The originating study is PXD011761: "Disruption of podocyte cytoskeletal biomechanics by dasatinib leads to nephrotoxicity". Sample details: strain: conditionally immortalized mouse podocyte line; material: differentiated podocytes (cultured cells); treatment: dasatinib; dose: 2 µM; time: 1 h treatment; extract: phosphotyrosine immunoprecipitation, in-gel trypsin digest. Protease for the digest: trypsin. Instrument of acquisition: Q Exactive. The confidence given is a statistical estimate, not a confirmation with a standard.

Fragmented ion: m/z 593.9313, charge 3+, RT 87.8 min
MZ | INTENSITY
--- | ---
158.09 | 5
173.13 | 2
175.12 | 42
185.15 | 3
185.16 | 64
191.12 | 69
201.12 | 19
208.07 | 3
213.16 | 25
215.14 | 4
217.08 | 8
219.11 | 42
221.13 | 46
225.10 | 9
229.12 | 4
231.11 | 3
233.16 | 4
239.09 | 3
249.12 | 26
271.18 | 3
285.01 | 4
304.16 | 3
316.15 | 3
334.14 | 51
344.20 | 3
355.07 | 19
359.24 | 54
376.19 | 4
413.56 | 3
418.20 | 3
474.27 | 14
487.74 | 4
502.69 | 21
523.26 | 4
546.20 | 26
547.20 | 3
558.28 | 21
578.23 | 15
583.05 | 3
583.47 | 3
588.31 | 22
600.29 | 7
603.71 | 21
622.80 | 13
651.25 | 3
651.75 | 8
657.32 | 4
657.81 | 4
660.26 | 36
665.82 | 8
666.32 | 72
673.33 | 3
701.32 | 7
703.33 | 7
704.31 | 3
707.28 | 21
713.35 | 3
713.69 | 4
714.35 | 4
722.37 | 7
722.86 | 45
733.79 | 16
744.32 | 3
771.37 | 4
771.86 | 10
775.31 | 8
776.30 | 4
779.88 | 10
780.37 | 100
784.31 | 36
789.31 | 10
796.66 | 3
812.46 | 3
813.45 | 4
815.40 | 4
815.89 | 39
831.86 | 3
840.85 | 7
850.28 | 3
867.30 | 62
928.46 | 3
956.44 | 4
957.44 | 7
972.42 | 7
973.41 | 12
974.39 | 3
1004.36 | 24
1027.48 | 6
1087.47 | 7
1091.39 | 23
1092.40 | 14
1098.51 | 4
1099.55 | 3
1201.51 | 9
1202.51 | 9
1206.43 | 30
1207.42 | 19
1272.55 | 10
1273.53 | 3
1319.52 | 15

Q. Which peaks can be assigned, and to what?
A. 175.12 (y1), 304.16 (y2), 418.20 (y3), 578.23 (y4), 707.28 (y5), 867.30 (y6), 1004.36 (y7), 502.69 (y7(2+)), 1091.39 (y8), 546.20 (y8(2+)), 1206.43 (y9), 603.71 (y9(2+)), 1319.52 (y10), 660.26 (y10(2+)), 733.79 (y11(2+)), 784.31 (y12(2+)), 840.85 (y13(2+)), 213.16 (b2), 158.09 (y1-NH3), 850.28 (y6-NH3), 651.25 (y10-H2O(2+)), 651.75 (y10-NH3(2+)), 775.31 (y12-H2O(2+)), 831.86 (y13-H2O(2+)), 185.16 (a2), 316.15 (LDS internal), 376.19 (FLD internal)

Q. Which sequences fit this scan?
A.
- VLTFLDSHC(+57.02)EC(+57.02)NER	0.99

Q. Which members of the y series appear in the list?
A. y1, y2, y3, y4, y5, y6, y7, y8, y9, y10, y11, y12 and y13.

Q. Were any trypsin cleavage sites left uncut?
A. None present.

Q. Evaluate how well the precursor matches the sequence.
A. Computed m/z 593.9311, giving +0.3 ppm error.